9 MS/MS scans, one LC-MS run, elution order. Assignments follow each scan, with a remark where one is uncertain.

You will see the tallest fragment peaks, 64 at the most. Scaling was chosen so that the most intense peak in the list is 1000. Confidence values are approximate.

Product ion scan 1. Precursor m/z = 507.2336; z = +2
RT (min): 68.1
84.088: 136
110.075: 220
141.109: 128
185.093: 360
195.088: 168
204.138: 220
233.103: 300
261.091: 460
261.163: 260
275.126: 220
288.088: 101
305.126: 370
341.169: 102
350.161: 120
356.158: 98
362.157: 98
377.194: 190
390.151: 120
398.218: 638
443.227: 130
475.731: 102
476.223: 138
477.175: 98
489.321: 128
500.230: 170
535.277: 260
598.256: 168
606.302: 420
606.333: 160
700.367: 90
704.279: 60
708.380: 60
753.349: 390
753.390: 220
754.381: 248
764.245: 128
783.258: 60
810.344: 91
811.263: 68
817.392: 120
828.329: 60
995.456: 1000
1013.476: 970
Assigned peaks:
y1 +K(+57.02): 204.138
y2 +G: 261.163
y3 +H: 398.218
y4 +H: 535.277
y5 +A: 606.302
y6 +F: 753.390
y6(2+): 377.194
b2 +EM: 261.091
b7: 810.344
b3-18: 390.151
b5-18: 598.256
prec: 1013.476
imm(H): 110.075
Top candidate: EMFAHHGK(+57.02)
Confidence in the match: 50%
Next best: EMFAHH(+57.02)GK (prob. 25%)
Positional isomers that this scan does not fully resolve.
Measured neutral mass: 1012.453 Da

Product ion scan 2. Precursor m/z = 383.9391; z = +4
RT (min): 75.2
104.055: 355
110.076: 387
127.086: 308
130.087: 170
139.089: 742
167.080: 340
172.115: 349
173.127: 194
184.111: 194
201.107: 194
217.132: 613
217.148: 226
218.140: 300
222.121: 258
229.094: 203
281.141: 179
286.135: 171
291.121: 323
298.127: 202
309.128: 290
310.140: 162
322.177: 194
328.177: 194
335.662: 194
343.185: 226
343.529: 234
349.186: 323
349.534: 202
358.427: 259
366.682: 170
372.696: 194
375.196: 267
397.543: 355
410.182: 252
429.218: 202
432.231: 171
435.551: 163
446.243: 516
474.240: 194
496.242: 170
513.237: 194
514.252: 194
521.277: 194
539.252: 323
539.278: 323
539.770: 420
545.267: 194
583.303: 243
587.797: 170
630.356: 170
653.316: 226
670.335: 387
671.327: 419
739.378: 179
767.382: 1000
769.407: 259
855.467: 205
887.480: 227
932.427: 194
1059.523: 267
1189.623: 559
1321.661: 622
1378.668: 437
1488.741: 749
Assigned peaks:
y3 +NNK: 375.196
y4 +A: 446.243
y5 +H: 583.303
y6 +S: 670.335
y7 +V: 769.407
y10(2+) +GNH: 539.278
y11(3+) +I: 397.543
y12 +M: 1321.661
y1-17: 130.087
y4-17: 429.218
y6-17: 653.316
y10-18: 1059.523
a2: 184.111
int. SHAN: 410.182
imm(M): 104.055
Top candidate: (+57.02)-GPMIGNHVSHANNK
Confidence in the match: 60%
Next best: GPMIGNH(+57.02)VSHANNK (prob. 10%)
Positional isomers that this scan does not fully resolve.
Measured neutral mass: 1531.727 Da

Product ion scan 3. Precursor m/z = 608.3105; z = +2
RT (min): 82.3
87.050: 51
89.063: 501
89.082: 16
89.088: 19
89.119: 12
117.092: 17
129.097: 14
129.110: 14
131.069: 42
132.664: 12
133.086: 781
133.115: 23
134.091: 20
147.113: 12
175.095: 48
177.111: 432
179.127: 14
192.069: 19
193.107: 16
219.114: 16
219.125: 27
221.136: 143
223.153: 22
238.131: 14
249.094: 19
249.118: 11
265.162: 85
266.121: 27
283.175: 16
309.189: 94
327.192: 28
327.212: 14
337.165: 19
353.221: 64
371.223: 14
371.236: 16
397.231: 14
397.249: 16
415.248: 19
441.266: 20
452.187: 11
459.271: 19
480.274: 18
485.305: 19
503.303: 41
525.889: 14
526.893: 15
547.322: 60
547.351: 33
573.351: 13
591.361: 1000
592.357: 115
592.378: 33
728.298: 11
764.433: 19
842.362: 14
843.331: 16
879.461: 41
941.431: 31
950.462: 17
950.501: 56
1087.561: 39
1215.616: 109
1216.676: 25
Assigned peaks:
y1 +K: 147.113
y5(2+): 309.189
y6 +F: 764.433
y7 +D: 879.461
y8 +A: 950.501
y9 +H: 1087.561
b2 +(+57.02)-AH: 266.121
b3 +A: 337.165
b4 +D: 452.187
b6 +FE: 728.298
a2: 238.131
prec: 1215.616
Top candidate: (+57.02)-AHADFENVKK
Confidence in the match: 40%
Measured neutral mass: 1214.606 Da

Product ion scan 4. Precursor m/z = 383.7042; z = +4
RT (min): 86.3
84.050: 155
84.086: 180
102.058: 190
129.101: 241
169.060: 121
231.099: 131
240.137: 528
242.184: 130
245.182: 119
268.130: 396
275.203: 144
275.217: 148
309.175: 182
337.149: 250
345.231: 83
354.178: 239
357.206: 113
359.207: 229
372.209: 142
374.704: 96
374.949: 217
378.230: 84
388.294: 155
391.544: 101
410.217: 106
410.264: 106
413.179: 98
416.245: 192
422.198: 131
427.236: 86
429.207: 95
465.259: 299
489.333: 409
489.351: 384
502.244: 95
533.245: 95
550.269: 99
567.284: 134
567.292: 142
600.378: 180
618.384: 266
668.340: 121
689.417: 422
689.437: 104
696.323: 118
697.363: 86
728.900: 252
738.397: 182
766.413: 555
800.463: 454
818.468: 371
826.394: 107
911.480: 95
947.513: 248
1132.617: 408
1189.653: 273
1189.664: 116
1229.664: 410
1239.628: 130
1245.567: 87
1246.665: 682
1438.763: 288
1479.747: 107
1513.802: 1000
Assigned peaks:
y2 +KK: 275.203
y3 +I: 388.294
y4 +T: 489.333
y5 +E: 618.384
y6 +A: 689.417
y7 +E: 818.468
y8 +E: 947.513
y9 +K(+57.02): 1132.617
y10 +N: 1246.665
b7(2+): 422.198
y1-18: 129.101
y5-18: 600.378
y7-18: 800.463
y8-18(2+): 465.259
b2-18: 169.060
b3-18: 268.130
b5-18: 567.292
b6-18: 696.323
int. NK(+57.02)E: 429.207
Top candidate: EGVNK(+57.02)EEAETIKK
Confidence in the match: 50%
Next best: (+57.02)-EGVNKEEAETIKK (prob. 20%)
Positional isomers that this scan does not fully resolve.
Measured neutral mass: 1530.788 Da

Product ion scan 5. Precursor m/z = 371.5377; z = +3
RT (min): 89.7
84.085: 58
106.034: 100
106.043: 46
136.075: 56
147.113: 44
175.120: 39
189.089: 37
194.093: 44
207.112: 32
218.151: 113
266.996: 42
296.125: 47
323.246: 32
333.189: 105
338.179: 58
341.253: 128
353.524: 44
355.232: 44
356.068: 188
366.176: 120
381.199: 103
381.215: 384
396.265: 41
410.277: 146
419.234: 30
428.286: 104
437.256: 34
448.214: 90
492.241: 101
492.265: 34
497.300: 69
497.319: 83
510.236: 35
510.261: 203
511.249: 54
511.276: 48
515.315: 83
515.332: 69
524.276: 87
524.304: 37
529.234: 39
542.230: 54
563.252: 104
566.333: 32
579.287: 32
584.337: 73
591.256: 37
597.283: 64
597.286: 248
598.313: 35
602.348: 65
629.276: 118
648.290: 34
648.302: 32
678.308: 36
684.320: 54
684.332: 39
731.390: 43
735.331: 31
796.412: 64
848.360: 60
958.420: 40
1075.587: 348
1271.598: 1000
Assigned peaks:
y1 +K: 147.113
y2 +A: 218.151
y3 +Y: 381.215
y4 +E: 510.261
y5 +S: 597.286
y6 +S: 684.320
y9(2+) +LVS: 492.265
b3 +KLV: 341.253
b4 +S: 428.286
b5 +S: 515.315
b6 +S: 602.348
b7 +E: 731.390
y4-18: 492.241
y5-18: 579.287
b3-18: 323.246
b4-18: 410.277
b5-18: 497.300
b6-18: 584.337
imm(Y): 136.075
Top candidate: KLVSSSEYAK as its M+1 isotope
Confidence in the match: 99%
Elemental formula: C49H82N12O17; Measured neutral mass: 1111.591 Da (M+1 peak); Order not fixed by the main ion series: L2-V3

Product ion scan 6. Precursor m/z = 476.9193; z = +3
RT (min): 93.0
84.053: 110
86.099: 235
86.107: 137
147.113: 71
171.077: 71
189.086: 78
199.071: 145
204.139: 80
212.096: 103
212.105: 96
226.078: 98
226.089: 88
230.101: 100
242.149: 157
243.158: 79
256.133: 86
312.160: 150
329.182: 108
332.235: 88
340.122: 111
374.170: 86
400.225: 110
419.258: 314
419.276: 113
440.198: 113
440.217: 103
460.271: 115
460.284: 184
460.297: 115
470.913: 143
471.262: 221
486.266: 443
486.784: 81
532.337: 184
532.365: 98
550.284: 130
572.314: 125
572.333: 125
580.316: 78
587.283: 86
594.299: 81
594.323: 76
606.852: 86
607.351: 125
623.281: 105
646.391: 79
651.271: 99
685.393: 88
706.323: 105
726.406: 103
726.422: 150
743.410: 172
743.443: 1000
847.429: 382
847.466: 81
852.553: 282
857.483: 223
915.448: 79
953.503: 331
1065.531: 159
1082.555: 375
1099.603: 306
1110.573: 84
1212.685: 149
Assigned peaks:
y1 +K: 147.113
y2 +K(+57.02): 332.235
y3 +S: 419.258
y4 +L: 532.337
y5 +N: 646.391
y6 +P: 743.443
y7 +N: 857.483
y8(2+) +N: 486.266
y9 +Q: 1099.603
y10 +L: 1212.685
y6-17: 726.422
y8-18: 953.503
y9-17: 1082.555
b2-18: 199.071
b3-18: 312.160
b4-18: 440.217
a2: 189.086
prec-18(3+): 470.913
int. NP: 212.105
int. LQ: 242.149
int. SLQ: 329.182
imm(L/I): 86.099
Top candidate: ESLQNNPNLSK(+57.02)K
Confidence in the match: 65%
Next best: ESLQNNPNLSKK(+57.02) (prob. 25%)
Positional isomers that this scan does not fully resolve.
Measured neutral mass: 1427.736 Da

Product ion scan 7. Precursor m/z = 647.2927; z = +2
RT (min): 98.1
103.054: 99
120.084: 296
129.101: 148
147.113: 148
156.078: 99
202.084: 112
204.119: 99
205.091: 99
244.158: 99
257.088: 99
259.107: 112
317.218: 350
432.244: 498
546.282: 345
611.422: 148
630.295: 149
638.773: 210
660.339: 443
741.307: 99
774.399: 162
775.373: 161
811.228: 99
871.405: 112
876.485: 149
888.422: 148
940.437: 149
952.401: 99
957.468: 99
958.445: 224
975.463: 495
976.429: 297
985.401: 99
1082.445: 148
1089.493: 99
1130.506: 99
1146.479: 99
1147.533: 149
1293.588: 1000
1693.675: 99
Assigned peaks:
y1 +K: 147.113
y3 +GL: 317.218
y4 +N(+0.98): 432.244
y5 +N: 546.282
y6 +N: 660.339
y8 +NN: 888.422
y9 +S: 975.463
y10 +N: 1089.493
y1-18: 129.101
y8-17: 871.405
prec-17(2+): 638.773
prec: 1293.588
Top candidate: FGNSNNNNN(+0.98)GLK
Confidence in the match: 95%
Elemental formula: C52H80N18O21; Measured neutral mass: 1292.571 Da; Order not fixed by the main ion series: F1-G2, G10-L11

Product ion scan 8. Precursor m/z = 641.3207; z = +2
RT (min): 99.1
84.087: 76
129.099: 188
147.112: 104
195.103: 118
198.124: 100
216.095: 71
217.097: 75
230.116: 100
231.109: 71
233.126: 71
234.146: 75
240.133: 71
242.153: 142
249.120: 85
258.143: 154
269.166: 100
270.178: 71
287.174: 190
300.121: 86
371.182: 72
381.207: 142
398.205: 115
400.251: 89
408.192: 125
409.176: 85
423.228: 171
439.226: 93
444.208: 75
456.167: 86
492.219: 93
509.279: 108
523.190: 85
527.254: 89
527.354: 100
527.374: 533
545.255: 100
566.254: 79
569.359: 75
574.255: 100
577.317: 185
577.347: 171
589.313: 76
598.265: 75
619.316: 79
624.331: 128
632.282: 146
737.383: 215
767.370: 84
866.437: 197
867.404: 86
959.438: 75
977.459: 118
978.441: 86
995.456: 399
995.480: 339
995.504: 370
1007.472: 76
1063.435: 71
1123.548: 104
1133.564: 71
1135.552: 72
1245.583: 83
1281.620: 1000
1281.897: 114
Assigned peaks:
y1 +K: 147.112
y3 +FE: 423.228
y6 +SQV: 737.383
y7 +E: 866.437
y8 +E: 995.480
y9 +K: 1123.548
b2 +(+57.02)-TK: 287.174
b4 +EE: 545.255
b5 +S: 632.282
y2-18: 258.143
y8-18: 977.459
y8-17: 978.441
b2-18: 269.166
b3-18: 398.205
b4-18: 527.254
int. ESQV: 444.208
Top candidate: (+57.02)-TKEESQVFEK
Confidence in the match: 55%
Next best: TK(+57.02)EESQVFEK (prob. 30%)
Positional isomers that this scan does not fully resolve.
Measured neutral mass: 1280.627 Da

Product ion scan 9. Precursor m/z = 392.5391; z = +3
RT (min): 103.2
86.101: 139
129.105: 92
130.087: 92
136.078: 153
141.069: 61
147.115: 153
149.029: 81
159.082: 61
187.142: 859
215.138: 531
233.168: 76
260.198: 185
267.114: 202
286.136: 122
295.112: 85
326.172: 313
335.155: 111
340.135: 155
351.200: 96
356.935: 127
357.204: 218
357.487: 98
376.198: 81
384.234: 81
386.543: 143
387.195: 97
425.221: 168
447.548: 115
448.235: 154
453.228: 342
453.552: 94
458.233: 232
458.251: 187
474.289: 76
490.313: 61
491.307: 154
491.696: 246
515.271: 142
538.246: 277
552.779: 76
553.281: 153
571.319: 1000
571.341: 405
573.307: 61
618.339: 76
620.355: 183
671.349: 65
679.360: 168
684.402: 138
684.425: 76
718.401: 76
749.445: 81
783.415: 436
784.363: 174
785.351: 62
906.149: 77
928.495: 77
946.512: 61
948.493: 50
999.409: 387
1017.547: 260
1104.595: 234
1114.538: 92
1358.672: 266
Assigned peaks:
y1 +K: 147.115
y2 +L: 260.198
y5 +YH(+57.02)T: 718.401
y7 +EV: 946.512
y8 +A: 1017.547
y9 +S: 1104.595
y9(2+): 552.779
b5: 458.233
y1-18: 129.105
y1-17: 130.087
y7-18: 928.495
b2-18: 141.069
prec-18(3+): 386.543
imm(Y): 136.078
Top candidate: ASAEVYH(+57.02)TLK
Confidence in the match: 40%
Measured neutral mass: 1174.595 Da

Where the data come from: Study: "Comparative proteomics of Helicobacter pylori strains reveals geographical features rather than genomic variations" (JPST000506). Experimental condition: organism: Helicobacter pylori. Digestion of the proteins employed trypsin.